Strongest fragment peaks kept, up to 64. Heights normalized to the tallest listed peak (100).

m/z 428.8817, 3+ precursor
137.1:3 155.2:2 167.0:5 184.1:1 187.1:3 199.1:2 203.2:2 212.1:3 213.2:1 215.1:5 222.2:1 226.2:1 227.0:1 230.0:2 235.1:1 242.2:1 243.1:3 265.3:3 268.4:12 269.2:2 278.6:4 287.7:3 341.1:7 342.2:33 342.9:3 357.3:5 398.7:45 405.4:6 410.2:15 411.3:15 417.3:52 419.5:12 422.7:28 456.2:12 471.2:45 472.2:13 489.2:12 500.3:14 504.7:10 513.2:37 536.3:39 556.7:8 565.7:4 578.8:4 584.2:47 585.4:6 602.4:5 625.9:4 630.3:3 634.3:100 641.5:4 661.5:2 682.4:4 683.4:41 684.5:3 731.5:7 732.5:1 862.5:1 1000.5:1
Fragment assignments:
* 137.1 = y1-H2O+
* 155.2 = y1+
* 243.1 = b2-NH3+
* 268.4 = y2+
* 342.2 = y5++
* 398.7 = y6++
* 405.4 = y3+
* 456.2 = y7++
* 471.2 = b4-H2O+
* 489.2 = b4+
* 500.3 = b8-H2O++
* 504.7 = y8-H2O++ or y8-NH3++
* 513.2 = y8++
* 536.3 = y4+
* 565.7 = b9++
* 578.8 = y9++
* 602.4 = b5+
* 683.4 = y5+
* 684.5 = y5+ iso1
Call: QMNDLFMHLK(+8.01) 99%
Error: -1.0 ppm
Intensity explained: 46%
Backbone bonds with an ion: 9 of 9
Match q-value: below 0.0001
Protein: Uncharacterized protein (NWMN_1244, A0A0H3K8I0)
Location: 47-56
Order not shown by the fragments: none

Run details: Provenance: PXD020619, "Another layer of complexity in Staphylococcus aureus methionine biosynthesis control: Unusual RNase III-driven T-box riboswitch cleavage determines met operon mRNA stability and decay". The sample was taken from Staphylococcus aureus subsp. aureus str. Newman. Protein digestion was performed with trypsin. MS2 resolution: low (0.5 m/z tolerance).